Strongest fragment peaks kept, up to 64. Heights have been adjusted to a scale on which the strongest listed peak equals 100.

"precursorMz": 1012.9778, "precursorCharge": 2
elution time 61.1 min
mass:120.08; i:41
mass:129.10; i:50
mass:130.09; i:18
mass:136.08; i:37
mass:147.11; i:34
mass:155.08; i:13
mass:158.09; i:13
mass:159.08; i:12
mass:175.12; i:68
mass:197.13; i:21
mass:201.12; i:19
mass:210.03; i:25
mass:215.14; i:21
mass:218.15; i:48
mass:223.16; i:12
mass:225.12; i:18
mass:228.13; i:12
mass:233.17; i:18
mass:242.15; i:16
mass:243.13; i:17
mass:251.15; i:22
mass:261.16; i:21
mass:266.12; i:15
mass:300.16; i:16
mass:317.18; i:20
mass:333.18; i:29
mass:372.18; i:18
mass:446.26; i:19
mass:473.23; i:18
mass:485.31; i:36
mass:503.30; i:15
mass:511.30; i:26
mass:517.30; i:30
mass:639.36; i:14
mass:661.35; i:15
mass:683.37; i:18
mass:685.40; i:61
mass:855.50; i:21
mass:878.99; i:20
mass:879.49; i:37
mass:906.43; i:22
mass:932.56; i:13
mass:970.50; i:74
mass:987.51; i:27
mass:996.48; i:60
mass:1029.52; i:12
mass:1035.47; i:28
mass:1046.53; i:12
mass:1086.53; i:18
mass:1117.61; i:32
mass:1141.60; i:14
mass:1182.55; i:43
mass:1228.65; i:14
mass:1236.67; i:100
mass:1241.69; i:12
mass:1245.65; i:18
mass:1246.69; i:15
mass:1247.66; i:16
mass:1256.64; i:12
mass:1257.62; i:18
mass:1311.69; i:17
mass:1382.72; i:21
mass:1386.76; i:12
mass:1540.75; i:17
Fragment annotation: y1 +R at 175.12, y6 at 661.35, y8 +NM at 906.43, y9 +E at 1035.47, y10 +F at 1182.55, b2 +EI at 243.13, b3 +E at 372.18, y1-NH3 at 158.09, b2-H2O at 225.12, a2 at 215.14, imm. F at 120.08
Rank 1: EIELDDKFENMGAQMVR
Match probability: 90%
Matched intensity: 19% | Cleavages seen: 7 of 16 | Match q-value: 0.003

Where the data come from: Proteins were subjected to digestion with trypsin. The data come from Q Exactive.